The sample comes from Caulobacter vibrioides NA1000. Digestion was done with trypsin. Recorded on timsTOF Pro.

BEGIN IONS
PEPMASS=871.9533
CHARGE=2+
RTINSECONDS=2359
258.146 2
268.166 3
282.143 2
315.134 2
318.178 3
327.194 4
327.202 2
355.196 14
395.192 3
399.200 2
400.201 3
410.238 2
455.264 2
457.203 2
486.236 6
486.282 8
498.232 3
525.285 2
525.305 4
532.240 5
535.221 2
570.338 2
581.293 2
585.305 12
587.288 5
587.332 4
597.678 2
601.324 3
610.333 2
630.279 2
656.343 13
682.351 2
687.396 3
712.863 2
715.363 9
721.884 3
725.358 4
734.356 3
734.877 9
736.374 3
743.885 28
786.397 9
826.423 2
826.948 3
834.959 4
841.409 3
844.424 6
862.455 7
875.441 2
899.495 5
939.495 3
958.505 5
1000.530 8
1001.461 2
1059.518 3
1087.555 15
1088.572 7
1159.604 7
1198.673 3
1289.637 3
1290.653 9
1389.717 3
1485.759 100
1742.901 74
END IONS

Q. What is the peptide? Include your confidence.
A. TGVPVMASTLANDPIEK
Confidence in the match: 0.99
Alternative assignments: none close

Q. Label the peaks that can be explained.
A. 258.146 [b3]; 327.202 [a4]; 355.196 [b4]; 486.236 [int. PVMAS]; 585.305 [b6]; 587.288 [int. PVMAST]; 601.324 [y5]; 656.343 [b7]; 715.363 [y6]; 725.358 [b8-H2O]; 734.877 [y14-NH3²⁺]; 786.397 [y7]; 826.423 [b9-H2O]; 844.424 [b9]; 899.495 [y8]; 939.495 [b10-H2O]; 1000.530 [y9]; 1087.555 [y10]; 1289.637 [y12]; 1485.759 [y14]; 1742.901 [prec]